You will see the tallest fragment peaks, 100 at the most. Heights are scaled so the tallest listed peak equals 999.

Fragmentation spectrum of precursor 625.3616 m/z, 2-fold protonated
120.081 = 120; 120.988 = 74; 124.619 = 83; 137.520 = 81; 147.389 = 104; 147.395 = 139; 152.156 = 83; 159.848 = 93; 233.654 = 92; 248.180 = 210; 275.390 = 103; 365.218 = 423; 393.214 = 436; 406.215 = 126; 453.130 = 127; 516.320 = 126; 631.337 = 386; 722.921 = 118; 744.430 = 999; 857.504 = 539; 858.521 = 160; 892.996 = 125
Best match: [-17.0265]-QPALLLDLVER (confidence 0.90)
Modifications: cyclisation to pyroglutamate on the N-terminus
Precursor error: +0.7 ppm
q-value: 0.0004
Neutral mass: 1248.709 Da
Peaks accounted for: 516.32 -> y4, 631.34 -> y5, 744.43 -> y6, 857.50 -> y7, 393.21 -> b4, 365.22 -> a4

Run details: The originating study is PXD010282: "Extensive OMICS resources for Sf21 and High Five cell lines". The study's record names Spodoptera frugiperda and Trichoplusia ni. Sample conditions: strain: High Five; material: cells; extract: tryptic peptides, high pH reversed-phase prefractionated; method: MaxQuant Andromeda peak list, HCD FTMS. For digestion, trypsin was used. Multiply charged fragments may be listed at their singly charged m/z, since the data were charge-deconvoluted.